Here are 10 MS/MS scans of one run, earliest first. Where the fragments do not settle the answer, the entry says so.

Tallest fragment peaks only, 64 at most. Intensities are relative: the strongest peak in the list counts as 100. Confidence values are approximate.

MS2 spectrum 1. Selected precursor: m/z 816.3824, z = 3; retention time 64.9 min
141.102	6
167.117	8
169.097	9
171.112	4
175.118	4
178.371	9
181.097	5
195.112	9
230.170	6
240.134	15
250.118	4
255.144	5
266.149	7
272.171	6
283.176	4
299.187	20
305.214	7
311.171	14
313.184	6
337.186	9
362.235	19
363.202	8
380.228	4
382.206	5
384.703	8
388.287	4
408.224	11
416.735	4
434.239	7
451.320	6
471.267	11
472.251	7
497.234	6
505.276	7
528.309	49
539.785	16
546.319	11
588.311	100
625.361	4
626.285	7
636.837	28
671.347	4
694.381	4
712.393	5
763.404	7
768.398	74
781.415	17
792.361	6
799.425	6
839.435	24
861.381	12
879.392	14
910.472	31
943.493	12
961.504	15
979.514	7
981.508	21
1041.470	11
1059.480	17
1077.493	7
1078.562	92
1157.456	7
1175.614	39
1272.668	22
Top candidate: (+304.21)-GPS(+79.97)PSS(+79.97)PTPPPAAAPAEQAPR (tentative, 60%); else (+304.21)-GPS(+79.97)PSSPT(+79.97)PPPAAAPAEQAPR (speculative, 30%)
Fragment matches, assuming the first:
int(PA-CO) 141.102
int(PP-CO) 167.117
int(PA) 169.097
y1 175.118
int(PP) 195.112
int(PAA) 240.134
y2-NH3 255.144
int(PPA) 266.149
y2 272.171
cleaved tag 305.214
int(PAAA) 311.171
int(PPAA) 337.186
b1 362.235
int(PPPA) 363.202
y7(2+) 384.703
int(PPAAA) 408.224
int(PPPAA) 434.239
y4 471.267
int(PAEQA) 497.234
int(PPPAAA) 505.276
b3-H3PO4 528.309
y11(2+) 539.785
y12(2+) 588.311
b4-H3PO4 625.361
b3 626.285
y13(2+) 636.837
y6 671.347
b5-H3PO4 712.393
y7 768.398
b5-H2O 792.361
y8 839.435
b6-H3PO4 879.392
y9 910.472
y10 981.508
b8-H3PO4 1077.493
y11 1078.562
b8-H2O 1157.456
y12 1175.614
y13 1272.668

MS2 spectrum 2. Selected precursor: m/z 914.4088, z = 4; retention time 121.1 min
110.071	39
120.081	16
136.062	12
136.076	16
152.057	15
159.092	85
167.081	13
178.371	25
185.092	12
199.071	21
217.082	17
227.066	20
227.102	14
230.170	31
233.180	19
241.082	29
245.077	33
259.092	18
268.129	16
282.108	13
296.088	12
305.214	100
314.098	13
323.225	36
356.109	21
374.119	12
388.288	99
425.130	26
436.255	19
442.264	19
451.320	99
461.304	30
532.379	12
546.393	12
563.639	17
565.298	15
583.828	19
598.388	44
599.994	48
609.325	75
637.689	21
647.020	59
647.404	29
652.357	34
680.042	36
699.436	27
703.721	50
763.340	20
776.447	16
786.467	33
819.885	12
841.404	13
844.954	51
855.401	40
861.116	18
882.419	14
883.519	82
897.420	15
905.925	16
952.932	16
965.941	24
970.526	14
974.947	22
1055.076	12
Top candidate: (+304.21)-MESTEENEDRLATSS(+79.97)PEQS(+79.97)WPSTFK(+304.21) (tentative, 60%); else (+304.21)-MESTEENEDRLATS(+79.97)S(+79.97)PEQSWPSTFK(+304.21) (speculative, 25%); else (+304.21)-MESTEENEDRLATS(+79.97)SPEQS(+79.97)WPSTFK(+304.21) (speculative, 10%)
Fragment matches, assuming the first:
immonium F 120.081
immonium W 159.092
cleaved tag 305.214
b1 436.255
y5(2+) 442.264
y1 451.320
b2 565.298
y2 598.388
y3 699.436
b10(2+) 763.340
y4 786.467
b11(2+) 819.885
b12(2+) 855.401
b5 882.419
y5 883.519
b13-NH3(2+) 897.420
b13(2+) 905.925

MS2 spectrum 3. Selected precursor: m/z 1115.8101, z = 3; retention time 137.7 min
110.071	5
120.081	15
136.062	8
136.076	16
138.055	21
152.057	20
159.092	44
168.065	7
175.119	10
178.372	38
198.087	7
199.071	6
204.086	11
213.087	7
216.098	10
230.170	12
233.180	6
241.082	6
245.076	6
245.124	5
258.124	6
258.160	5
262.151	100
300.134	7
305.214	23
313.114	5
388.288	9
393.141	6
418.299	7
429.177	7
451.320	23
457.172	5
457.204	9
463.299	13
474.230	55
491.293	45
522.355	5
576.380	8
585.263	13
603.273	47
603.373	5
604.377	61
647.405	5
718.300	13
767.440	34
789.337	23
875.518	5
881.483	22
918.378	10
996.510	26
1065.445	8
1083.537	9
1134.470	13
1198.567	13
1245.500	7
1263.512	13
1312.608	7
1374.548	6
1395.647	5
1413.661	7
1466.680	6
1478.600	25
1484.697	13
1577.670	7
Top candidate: (+304.21)-WIYNDSDGGTAWVSQES(+79.97)FEADEPDSR (firm, 98%)
Modified residues: a TMTpro tag on the N-terminus and phosphorylation on S17
Theoretical neutral mass: 3344.4108 Da
Mass error: -0.7 ppm
Bond coverage: 18 of 25
Fragment matches:
immonium F 120.081
immonium Y 136.076
immonium W 159.092
y1 175.119
int(SQ-H2O) 198.087
int(PD) 213.087
int(SQ) 216.098
int(DE) 245.076
y2-NH3 245.124
int(AW) 258.124
y2 262.151
cleaved tag 305.214
int(YND) 393.141
y4-NH3 457.204
a1 463.299
y4 474.230
b1 491.293
a2 576.380
y5-H2O 585.263
y5 603.273
b2 604.377
y6 718.300
b3 767.440
y7 789.337
b4 881.483
y8 918.378
b5 996.510
y9 1065.445
b6 1083.537
y10-H3PO4 1134.470
b7 1198.567
y11-H3PO4 1263.512
b9 1312.608
b10-H2O 1395.647
b10 1413.661
b11-H2O 1466.680
y13-H3PO4 1478.600
b11 1484.697
y14-H3PO4 1577.670

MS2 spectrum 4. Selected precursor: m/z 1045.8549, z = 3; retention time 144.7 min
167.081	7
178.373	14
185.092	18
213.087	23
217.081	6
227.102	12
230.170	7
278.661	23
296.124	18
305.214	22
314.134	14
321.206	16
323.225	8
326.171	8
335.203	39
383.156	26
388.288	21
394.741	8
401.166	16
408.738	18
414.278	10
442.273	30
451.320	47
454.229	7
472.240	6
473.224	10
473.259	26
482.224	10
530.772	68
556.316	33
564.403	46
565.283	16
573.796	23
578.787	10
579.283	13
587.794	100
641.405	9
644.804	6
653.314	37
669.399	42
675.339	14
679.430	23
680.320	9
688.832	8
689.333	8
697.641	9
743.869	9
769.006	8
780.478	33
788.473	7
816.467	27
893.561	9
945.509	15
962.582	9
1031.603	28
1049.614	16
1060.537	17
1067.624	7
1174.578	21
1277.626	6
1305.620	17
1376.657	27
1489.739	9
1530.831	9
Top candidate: (+304.21)-HNLFEDNMALPSESVSS(+79.97)LTDLK(+304.21) (tentative, 50%); else (+304.21)-HNLFEDNMALPSES(+79.97)VSSLTDLK(+304.21) (speculative, 20%); else (+304.21)-HNLFEDNMALPS(+79.97)ESVSSLTDLK(+304.21) (speculative, 20%); else (+304.21)-HNLFEDNMALPSESVS(+79.97)SLTDLK(+304.21) (speculative, 10%)
Fragment matches, assuming the first:
int(PS-H2O) 167.081
int(PS) 185.092
int(SE) 217.081
b2(2+) 278.661
int(PSE-H2O) 296.124
cleaved tag 305.214
int(PSE) 314.134
b3(2+) 335.203
int(PSES) 401.166
b4(2+) 408.738
a1 414.278
b1 442.273
y1 451.320
b5(2+) 473.259
b6(2+) 530.772
b2 556.316
y2 564.403
b7-H2O(2+) 578.787
b7-NH3(2+) 579.283
b7(2+) 587.794
a3 641.405
b8-NH3(2+) 644.804
b8(2+) 653.314
b3 669.399
y3 679.430
b9-NH3(2+) 680.320
b9(2+) 688.832
b9(2+) isotope 689.333
y4 780.478
a4 788.473
b4 816.467
y5 893.561
b5 945.509
y6-H3PO4 962.582
y7-H3PO4 1049.614
b6 1060.537
b7 1174.578
a8 1277.626
b8 1305.620
b9 1376.657
b10 1489.739

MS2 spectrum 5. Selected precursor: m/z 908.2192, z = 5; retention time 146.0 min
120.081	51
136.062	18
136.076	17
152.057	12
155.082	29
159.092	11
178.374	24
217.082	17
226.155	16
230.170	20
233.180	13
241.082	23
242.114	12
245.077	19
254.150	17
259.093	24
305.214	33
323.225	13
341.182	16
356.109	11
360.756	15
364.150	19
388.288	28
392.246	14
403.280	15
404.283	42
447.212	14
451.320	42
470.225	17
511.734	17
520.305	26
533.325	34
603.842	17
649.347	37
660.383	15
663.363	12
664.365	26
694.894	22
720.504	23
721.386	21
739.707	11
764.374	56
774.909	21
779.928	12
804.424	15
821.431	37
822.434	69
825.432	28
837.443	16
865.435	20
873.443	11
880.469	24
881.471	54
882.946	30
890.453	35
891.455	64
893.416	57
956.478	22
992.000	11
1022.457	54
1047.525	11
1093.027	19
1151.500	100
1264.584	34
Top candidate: (+304.21)-SQEDEEEISTSPGVSEFVSDAFDTC(+57.02)S(+79.97)LNQEDLRK(+304.21) (firm, 98%)
Modified residues: a TMTpro tag on the N-terminus, carbamidomethylation on C25, phosphorylation on S26 and a TMTpro tag on K34
Theoretical neutral mass: 4536.0660 Da
Mass error: -1.4 ppm
Bond coverage: 12 of 33
Fragment matches:
immonium F 120.081
int(PG) 155.082
int(SE) 217.082
int(EE-H2O) 241.082
int(SPG) 242.114
int(ED) 245.077
int(PGV) 254.150
int(EE) 259.093
cleaved tag 305.214
int(SPGV) 341.182
y3(2+) 360.756
int(SEF) 364.150
b1 392.246
y1 451.320
int(PGVSE) 470.225
b2 520.305
y7(2+) 603.842
b3 649.347
y8(2+) 660.383
y9-H3PO4(2+) 694.894
y3 720.504
b4 764.374
y10-H3PO4(2+) 774.909
y11-H3PO4(2+) 825.432
y12-H3PO4(2+) 882.946
b5 893.416
y13-H3PO4(2+) 956.478
y14-H3PO4(2+) 992.000
b6 1022.457
y16-H3PO4(2+) 1093.027
b7 1151.500
b8 1264.584

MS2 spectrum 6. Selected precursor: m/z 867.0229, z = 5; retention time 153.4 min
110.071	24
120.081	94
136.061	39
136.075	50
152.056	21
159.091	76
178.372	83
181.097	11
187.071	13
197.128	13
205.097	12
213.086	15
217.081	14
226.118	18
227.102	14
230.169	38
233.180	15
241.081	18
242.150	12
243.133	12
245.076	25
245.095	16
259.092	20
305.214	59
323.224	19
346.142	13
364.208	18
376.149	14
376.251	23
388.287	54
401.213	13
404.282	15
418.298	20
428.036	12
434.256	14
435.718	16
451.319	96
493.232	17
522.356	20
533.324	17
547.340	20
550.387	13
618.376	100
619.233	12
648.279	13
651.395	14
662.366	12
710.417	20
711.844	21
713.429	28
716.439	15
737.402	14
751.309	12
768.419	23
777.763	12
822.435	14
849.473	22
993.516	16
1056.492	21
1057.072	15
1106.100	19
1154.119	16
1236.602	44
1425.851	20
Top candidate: (+304.21)-AFS(+79.97)YDDALEDPAPM(+15.99)TPPPSDMGSIPWK(+304.21)PVIPER (good, 90%)
Modified residues: a TMTpro tag on the N-terminus, phosphorylation on S3, oxidation on M14 and a TMTpro tag on K27
Theoretical neutral mass: 4330.0864 Da
Mass error: -1.9 ppm
Bond coverage: 7 of 32
Fragment matches:
immonium F 120.081
immonium Y 136.075
immonium W 159.091
cleaved tag 305.214
int(PM(+15.99)T) 346.142
b1 376.251
y3 401.213
y6 710.417
y9(2+) 713.429
int(PWK(+304.21)) 716.439
y17(3+) 737.402
b7-H3PO4 1056.492
y16(2+) 1057.072
y18(2+) 1154.119
y9 1425.851

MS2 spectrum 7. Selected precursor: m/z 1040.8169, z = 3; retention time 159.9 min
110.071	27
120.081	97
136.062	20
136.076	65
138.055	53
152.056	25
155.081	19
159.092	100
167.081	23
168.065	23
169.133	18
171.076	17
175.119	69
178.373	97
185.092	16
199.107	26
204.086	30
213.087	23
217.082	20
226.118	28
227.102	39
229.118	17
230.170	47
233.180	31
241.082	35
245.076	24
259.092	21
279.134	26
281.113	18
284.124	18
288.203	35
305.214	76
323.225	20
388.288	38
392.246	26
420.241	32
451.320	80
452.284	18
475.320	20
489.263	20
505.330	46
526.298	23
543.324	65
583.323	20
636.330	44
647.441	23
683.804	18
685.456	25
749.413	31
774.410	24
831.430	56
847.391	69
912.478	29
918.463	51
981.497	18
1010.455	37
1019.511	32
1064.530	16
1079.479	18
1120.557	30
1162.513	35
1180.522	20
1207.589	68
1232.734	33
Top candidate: (+304.21)-DS(+79.97)FLYSTWLDDSVSTTSGGSSPGLTR (firm, 99%)
Modified residues: a TMTpro tag on the N-terminus and phosphorylation on S2
Theoretical neutral mass: 3119.4297 Da
Mass error: -0.3 ppm
Bond coverage: 11 of 25
Fragment matches:
immonium F 120.081
immonium Y 136.076
int(PG) 155.081
immonium W 159.092
int(SP-H2O) 167.081
y1 175.119
int(SP) 185.092
int(LD) 229.118
cleaved tag 305.214
a1 392.246
b1 420.241
b2-H3PO4 489.263
y5-NH3 526.298
y5 543.324
b3-H3PO4 636.330
b4-H3PO4 749.413
y8 774.410
y9 831.430
b4 847.391
b5-H3PO4 912.478
y10 918.463
b5 1010.455
y11 1019.511
b6-H2O 1079.479
y12 1120.557
b7-H2O 1180.522
y13 1207.589

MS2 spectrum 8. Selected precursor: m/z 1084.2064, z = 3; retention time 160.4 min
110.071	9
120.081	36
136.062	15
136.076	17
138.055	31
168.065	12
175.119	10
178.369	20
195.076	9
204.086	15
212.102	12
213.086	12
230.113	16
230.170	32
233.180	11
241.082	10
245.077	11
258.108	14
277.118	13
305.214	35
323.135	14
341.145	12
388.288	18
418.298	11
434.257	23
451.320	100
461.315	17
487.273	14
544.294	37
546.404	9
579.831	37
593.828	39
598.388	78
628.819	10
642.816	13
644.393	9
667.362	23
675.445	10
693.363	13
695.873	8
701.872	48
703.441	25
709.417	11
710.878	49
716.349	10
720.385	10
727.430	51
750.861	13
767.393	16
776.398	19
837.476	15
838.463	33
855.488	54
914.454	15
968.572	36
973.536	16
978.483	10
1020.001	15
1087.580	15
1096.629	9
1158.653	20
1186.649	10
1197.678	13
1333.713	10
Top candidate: (+304.21)-RIEGGSS(+79.97)NVFSMFEQTQIQEFK(+304.21) (fair, 70%); else (+304.21)-RIEGGS(+79.97)SNVFSMFEQTQIQEFK(+304.21) (speculative, 30%)
Fragment matches, assuming the first:
immonium F 120.081
int(QT-H2O) 212.102
int(QT) 230.113
int(EQ) 258.108
int(FE) 277.118
cleaved tag 305.214
y1 451.320
b1 461.315
b7-H3PO4(2+) 487.273
b8-H3PO4(2+) 544.294
a2 546.404
b9-H3PO4(2+) 593.828
y2 598.388
b9(2+) 642.816
b10-H3PO4(2+) 667.362
a3 675.445
b3 703.441
y3-H2O 709.417
b11-H3PO4(2+) 710.878
b10(2+) 716.349
y3 727.430
b11-H2O(2+) 750.861
b12-H3PO4(2+) 776.398
y4-H2O 837.476
y4-NH3 838.463
y4 855.488
b14-H3PO4(2+) 914.454
y5 968.572
b7-H3PO4 973.536
b15-H3PO4(2+) 978.483
b8-H3PO4 1087.580
y6 1096.629
b9-H3PO4 1186.649
y7 1197.678
b10-H3PO4 1333.713

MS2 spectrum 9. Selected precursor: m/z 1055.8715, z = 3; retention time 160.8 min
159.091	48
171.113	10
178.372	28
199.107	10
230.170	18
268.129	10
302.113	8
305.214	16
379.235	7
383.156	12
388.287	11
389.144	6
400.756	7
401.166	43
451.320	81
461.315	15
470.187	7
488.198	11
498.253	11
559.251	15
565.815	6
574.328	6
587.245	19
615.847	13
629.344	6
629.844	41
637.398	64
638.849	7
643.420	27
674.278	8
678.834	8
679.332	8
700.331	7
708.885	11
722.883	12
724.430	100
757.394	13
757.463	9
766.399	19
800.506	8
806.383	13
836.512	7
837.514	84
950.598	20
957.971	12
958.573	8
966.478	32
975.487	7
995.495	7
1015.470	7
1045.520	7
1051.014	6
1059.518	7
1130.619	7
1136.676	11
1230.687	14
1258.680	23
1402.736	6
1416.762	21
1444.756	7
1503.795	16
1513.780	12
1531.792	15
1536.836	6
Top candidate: (+304.21)-RLS(+79.97)NASASGQWSPTSDWILSWK(+304.21) (good, 95%)
Modified residues: a TMTpro tag on the N-terminus, phosphorylation on S3 and a TMTpro tag on K22
Theoretical neutral mass: 3164.5941 Da
Mass error: -0.5 ppm
Bond coverage: 9 of 21
Fragment matches:
immonium W 159.091
int(PT-CO) 171.113
int(PT) 199.107
int(DW) 302.113
cleaved tag 305.214
b4-H3PO4(2+) 379.235
int(SDW) 389.144
int(PTSD) 401.166
y1 451.320
b1 461.315
b6-H2O(2+) 498.253
b9-H3PO4(2+) 565.815
int(PTSDW) 587.245
b10-H3PO4(2+) 629.844
y2 637.398
b3-H3PO4 643.420
b10(2+) 678.834
b10(2+) isotope 679.332
int(PTSDWI) 700.331
b11-H3PO4(2+) 722.883
y3 724.430
b4-H3PO4 757.463
b12-H3PO4(2+) 766.399
b12-H2O(2+) 806.383
y4 837.514
y5 950.598
b16-H3PO4(2+) 966.478
b6-H2O 995.495
b16(2+) 1015.470
b17-H3PO4(2+) 1059.518
b9-H3PO4 1130.619
y6 1136.676
b10-H3PO4 1258.680
b11-H3PO4 1444.756
b12-H3PO4 1531.792
y10 1536.836

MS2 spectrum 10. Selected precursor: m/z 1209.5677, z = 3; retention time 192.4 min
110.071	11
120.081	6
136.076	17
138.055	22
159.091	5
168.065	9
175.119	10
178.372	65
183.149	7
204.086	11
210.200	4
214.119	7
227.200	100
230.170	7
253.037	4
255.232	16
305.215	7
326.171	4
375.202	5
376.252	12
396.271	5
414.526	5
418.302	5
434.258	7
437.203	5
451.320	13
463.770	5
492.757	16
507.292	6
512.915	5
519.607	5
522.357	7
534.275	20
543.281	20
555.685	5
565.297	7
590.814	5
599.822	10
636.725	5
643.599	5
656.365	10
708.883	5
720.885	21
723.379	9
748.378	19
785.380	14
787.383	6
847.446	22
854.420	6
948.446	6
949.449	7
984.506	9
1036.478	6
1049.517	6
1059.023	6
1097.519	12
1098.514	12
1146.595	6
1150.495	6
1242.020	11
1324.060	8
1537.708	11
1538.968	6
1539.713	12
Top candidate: (+304.21)-GSSPDVHTLLEITEESDAVLVDK(+304.21)S(+79.97)DS(+79.97)D (speculative, 30%); else (+304.21)-GSSPDVHTLLEITEES(+79.97)DAVLVDK(+304.21)S(+79.97)DSD (speculative, 20%); else (+304.21)-GSSPDVHTLLEITEES(+79.97)DAVLVDK(+304.21)SDS(+79.97)D (speculative, 20%); else (+304.21)-GSSPDVHTLLEIT(+79.97)EESDAVLVDK(+304.21)S(+79.97)DSD (speculative, 5%)
Fragment matches, assuming the first:
immonium H 110.071
cleaved tag 305.215
b7(2+) 492.757
b8-H2O(2+) 534.275
b8(2+) 543.281
b9-H2O(2+) 590.814
b9(2+) 599.822
b10(2+) 656.365
b11(2+) 720.885
b5 748.378
b6 847.446
b7 984.506

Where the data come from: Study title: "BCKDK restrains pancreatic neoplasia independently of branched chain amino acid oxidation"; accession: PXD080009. The material is from Mus musculus. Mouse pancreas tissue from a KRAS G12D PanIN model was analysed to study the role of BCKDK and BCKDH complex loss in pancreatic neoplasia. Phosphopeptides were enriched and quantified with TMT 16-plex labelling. Recorded for this sample: material: pancreas tissue; extract: phosphopeptide enrichment (Fe-NTA). Peptides were produced with trypsin as the protease. Measured on Orbitrap Fusion Lumos (HCD).